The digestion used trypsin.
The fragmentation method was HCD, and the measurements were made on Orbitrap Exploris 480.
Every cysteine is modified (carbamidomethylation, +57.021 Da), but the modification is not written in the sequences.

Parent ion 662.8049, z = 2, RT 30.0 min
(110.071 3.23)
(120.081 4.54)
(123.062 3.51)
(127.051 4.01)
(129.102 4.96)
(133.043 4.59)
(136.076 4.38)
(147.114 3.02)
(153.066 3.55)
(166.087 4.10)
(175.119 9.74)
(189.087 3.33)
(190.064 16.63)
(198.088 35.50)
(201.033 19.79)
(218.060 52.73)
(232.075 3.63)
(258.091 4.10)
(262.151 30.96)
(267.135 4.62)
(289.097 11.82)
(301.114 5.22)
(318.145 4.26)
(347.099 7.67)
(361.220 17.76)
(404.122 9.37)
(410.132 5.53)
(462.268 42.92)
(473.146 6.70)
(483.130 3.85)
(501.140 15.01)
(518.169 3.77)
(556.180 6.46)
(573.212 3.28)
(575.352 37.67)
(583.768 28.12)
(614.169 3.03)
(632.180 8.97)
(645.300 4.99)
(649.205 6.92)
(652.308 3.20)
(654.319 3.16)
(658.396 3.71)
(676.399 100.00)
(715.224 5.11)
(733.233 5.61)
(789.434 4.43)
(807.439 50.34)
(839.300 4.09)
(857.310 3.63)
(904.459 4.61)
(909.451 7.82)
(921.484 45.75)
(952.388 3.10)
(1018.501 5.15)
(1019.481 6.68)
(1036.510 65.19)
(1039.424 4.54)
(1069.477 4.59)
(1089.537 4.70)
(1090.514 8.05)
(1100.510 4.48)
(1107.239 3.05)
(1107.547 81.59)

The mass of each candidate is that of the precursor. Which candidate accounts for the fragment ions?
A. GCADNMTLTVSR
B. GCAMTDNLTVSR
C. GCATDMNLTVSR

Answer: A (GCADNMTLTVSR).

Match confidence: very high
Labelled peaks: 133.043 = immonium C(cam) | 175.119 = y(1) | 190.064 = a(2) | 218.060 = b(2) | 232.075 = int CA | 262.151 = y(2) | 289.097 = b(3) | 301.114 = int ADN | 361.220 = y(3) | 404.122 = b(4) | 462.268 = y(4) | 501.140 = b(5)-NH3 | 518.169 = b(5) | 575.352 = y(5) | 632.180 = b(6)-NH3 | 649.205 = b(6) | 676.399 = y(6) | 733.233 = b(7)-NH3 | 789.434 = y(7)-H2O | 807.439 = y(7) | 904.459 = y(8)-NH3 | 921.484 = y(8) | 1018.501 = y(9)-H2O | 1019.481 = y(9)-NH3 | 1036.510 = y(9) | 1089.537 = y(10)-H2O | 1090.514 = y(10)-NH3 | 1107.547 = y(10)